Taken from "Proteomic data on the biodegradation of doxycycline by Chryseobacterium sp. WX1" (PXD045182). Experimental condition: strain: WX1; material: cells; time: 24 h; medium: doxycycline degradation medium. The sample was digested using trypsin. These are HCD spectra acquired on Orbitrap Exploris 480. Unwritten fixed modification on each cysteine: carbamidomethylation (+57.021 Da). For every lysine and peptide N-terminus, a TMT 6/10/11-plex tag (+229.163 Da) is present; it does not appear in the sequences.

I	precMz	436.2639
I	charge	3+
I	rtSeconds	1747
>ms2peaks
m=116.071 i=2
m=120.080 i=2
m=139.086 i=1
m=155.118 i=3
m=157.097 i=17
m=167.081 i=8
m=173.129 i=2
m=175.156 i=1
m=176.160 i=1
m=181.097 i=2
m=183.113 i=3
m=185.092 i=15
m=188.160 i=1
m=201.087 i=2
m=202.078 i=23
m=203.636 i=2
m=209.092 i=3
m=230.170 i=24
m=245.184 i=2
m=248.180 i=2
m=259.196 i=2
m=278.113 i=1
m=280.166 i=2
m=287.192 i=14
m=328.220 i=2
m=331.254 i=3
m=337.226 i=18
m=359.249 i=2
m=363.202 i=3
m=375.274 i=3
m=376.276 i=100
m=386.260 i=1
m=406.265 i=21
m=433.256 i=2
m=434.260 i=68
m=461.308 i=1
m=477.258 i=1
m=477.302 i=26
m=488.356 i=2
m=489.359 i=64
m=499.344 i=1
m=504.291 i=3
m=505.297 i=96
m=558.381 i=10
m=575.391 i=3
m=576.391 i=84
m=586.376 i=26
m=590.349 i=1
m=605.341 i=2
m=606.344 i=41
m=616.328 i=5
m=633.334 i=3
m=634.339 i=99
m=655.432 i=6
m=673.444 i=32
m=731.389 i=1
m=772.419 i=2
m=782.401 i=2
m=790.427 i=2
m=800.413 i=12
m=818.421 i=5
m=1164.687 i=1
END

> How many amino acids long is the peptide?
Number of residues: 8.

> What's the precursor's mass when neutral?
Using (m/z − 1.00728) × 3, the mass is 1305.770 Da.

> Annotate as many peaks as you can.
y1 376.276 | y2 489.359 | y2++ 245.184 | y3 576.391 | y4 673.444 | y4++ 337.226 | b1 287.192 | b2 434.260 | b3 505.297 | b4 634.339 | b5 731.389 | b6 818.421 | y1-NH3 359.249 | y3-H2O 558.381 | y4-H2O 655.432 | y4-H2O++ 328.220 | b4-H2O 616.328 | b6-H2O 800.413 | a1 259.196 | a2 406.265 | a3 477.302 | a4 606.344 | a6 790.427 | internal PS-CO 157.097 | internal PS-H2O 167.081 | internal PS 185.092 | internal AE 201.087 | Imm-F 120.080 | intact tag 230.170

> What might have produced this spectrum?
GFAEPSLK (0.99)

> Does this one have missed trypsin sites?
It has none.

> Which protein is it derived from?
Glutamine--tRNA ligase (EU348_03950, A0A411DJ36, Chryseobacterium indologenes), residues 508 to 515; number of other genes with the same peptide: 3.

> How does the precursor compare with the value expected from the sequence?
The error is 0.0 ppm, given a calculated m/z of 436.2639.